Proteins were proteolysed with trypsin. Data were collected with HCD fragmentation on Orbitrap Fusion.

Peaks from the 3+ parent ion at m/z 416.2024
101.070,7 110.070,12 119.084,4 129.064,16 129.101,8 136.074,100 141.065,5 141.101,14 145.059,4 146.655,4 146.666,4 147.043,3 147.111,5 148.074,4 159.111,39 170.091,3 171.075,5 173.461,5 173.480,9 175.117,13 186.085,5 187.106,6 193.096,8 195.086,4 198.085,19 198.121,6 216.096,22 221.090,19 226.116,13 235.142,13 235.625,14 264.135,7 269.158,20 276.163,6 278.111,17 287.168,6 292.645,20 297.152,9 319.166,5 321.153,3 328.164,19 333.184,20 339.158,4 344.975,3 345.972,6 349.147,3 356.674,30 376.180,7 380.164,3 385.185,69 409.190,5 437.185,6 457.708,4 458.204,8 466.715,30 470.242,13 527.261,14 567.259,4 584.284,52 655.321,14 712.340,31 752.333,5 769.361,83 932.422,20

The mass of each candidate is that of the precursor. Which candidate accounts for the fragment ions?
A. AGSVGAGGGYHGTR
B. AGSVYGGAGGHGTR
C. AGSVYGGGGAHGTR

B; AGSVYGGAGGHGTR.

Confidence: 0.99
Peak annotations: 136.07 -> imm. Y | 769.36 -> y9 | 385.19 -> y9++ | 584.28 -> y6 | 159.11 -> internal SV-CO | 712.34 -> y8 | 466.72 -> y10++ | 356.67 -> y8++ | 216.10 -> b3 | 292.65 -> y6++ | 333.18 -> y3 | 932.42 -> y10 | 221.09 -> internal YG | 328.16 -> y7++ | 198.09 -> b3-H2O | 278.11 -> internal YGG | 129.06 -> b2 | 527.26 -> y5 | 235.63 -> y4++ | 655.32 -> y7 | 470.24 -> y4 | 175.12 -> y1 | 110.07 -> imm. H | 297.15 -> b4-H2O | 193.10 -> internal YG-CO | 458.20 -> y10-NH3++ | 264.14 -> y5++ | 101.07 -> a2 | 376.18 -> y9-H2O++ | 187.11 -> internal SV | 276.16 -> y2 | 752.33 -> y9-NH3 | 186.09 -> internal GGA | 145.06 -> internal GS | 457.71 -> b11++ | 567.26 -> y6-NH3 | 195.09 -> internal GH | 349.15 -> internal YGGA